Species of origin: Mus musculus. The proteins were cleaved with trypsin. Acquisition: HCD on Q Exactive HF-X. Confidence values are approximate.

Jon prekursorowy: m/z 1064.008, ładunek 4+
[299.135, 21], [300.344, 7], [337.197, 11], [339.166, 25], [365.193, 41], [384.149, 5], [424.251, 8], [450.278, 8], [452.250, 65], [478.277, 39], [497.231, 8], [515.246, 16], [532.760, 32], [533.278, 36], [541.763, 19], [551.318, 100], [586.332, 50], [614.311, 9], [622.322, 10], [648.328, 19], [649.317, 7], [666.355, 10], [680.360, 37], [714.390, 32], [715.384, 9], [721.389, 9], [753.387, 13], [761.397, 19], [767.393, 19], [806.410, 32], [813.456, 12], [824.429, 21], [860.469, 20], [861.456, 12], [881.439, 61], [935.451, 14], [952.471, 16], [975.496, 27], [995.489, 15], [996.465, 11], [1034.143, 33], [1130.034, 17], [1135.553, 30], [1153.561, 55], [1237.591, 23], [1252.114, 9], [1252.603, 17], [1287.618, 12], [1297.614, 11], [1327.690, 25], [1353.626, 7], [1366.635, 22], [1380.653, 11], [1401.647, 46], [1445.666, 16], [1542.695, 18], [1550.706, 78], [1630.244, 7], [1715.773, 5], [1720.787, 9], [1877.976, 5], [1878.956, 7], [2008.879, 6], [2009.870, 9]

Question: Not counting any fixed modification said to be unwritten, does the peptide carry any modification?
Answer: No reportable modification.

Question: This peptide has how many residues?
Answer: The peptide has 40 residues.

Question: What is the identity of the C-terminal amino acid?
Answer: Arginine [R].

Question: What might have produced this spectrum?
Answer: AGHVLSTSAGNSAPNSPMAMLHISSNPEKEFDDVIDNIMR
Probability correct: 0.99
Close rivals: none close

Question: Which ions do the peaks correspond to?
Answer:
299.135,int. PNS
337.197,a_4
365.193,b_4
478.277,b_5
532.760,b_12-H2O++
533.278,y_4
541.763,b_12++
666.355,b_7
753.387,b_8
761.397,y_6
806.410,b_9-H2O
824.429,b_9
860.469,y_7
881.439,b_10
975.496,y_8
995.489,b_11
996.465,y_17-NH3++
1034.143,y_27+++
1130.034,y_19++
1135.553,b_13-H2O
1153.561,b_13
1237.591,y_10
1252.114,y_21++
1287.618,y_22++
1366.635,y_11
1401.647,y_24++
1550.706,y_27++
1720.787,y_14

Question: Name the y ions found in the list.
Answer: y4, y6, y7, y8, y10, y11, y14, y19, y21, y22, y24 and y27.

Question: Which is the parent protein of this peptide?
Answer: Transcription factor EB (Tfeb, Q9R210), residues 126 to 165.

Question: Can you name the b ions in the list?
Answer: b4, b5, b7, b8, b9, b10, b11, b12 and b13.